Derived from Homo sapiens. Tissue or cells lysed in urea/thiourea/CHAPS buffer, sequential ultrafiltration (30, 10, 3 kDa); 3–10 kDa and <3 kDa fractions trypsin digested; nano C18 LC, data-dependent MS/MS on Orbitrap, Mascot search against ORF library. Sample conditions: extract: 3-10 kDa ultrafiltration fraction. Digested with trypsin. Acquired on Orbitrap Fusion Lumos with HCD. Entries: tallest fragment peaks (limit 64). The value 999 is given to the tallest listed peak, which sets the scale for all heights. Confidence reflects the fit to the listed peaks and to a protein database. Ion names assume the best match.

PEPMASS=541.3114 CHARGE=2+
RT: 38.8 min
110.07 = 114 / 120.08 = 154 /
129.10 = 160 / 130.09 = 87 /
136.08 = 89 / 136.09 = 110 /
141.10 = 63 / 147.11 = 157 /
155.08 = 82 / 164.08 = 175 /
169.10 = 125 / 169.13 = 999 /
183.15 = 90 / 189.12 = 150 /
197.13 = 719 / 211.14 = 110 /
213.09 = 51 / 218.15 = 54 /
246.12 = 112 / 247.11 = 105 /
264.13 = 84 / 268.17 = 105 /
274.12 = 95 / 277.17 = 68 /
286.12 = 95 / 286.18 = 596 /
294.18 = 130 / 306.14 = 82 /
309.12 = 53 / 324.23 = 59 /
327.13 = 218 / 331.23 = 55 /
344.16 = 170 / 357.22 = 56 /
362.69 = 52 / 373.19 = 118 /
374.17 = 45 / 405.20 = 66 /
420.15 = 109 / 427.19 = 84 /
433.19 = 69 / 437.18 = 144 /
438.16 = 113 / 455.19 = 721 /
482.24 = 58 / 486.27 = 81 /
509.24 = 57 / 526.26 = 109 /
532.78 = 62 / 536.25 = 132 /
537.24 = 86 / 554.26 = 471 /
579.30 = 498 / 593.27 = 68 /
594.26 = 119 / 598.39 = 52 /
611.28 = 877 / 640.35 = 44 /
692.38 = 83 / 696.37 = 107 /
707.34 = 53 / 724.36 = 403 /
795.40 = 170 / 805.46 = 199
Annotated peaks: none made
Candidate: not identified
Precursor neutral mass: 1080.608 Da